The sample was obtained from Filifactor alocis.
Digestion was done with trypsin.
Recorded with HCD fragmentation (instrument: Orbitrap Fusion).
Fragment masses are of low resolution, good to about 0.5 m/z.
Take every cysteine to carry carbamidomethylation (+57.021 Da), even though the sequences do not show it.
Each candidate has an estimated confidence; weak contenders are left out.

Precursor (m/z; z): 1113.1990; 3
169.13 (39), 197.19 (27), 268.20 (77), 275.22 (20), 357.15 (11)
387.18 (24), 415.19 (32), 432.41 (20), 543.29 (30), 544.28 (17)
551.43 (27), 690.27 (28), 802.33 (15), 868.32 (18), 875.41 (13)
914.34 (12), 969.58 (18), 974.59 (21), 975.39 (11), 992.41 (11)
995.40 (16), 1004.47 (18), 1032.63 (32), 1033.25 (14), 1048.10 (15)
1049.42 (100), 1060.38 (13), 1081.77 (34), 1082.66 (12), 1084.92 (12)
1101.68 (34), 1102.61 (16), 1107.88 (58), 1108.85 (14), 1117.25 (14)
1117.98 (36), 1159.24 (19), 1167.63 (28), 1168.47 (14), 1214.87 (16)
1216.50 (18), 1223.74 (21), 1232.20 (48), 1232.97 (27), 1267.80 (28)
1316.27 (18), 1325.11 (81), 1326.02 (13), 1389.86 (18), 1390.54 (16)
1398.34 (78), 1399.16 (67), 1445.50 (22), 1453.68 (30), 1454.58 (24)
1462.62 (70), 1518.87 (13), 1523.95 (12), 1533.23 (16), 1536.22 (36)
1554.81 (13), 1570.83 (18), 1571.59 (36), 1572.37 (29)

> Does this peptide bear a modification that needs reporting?
No, none to report.

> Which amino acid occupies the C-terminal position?
Residue: lysine (K).

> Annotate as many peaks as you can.
275.22 y2+
1101.68 y9+
551.43 y9++
1216.50 y10+
868.32 y14++
1081.77 y18++
1117.25 y19++
1167.63 y20++
1232.20 y21++
1267.80 y22++
1325.11 y23++
1398.34 y24++
1462.62 y25++
1536.22 y26++
1571.59 y27++
1048.10 y27+++
197.19 b2+
268.20 b3+
415.19 b4+
543.29 b5+
690.27 b6+
875.41 b8+
802.33 b15++
357.15 y3-NH3+
1554.81 y13-H2O+
995.40 b18-H2O++
169.13 a2+
1004.47 b9+ or b18++
1389.86 b13+ or y24-NH3++
1102.61 y9+ isotope

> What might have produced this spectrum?
PVAFQFNAETAVNNVYQNNDNRDVNEVQK
Confidence: almost certain, 99%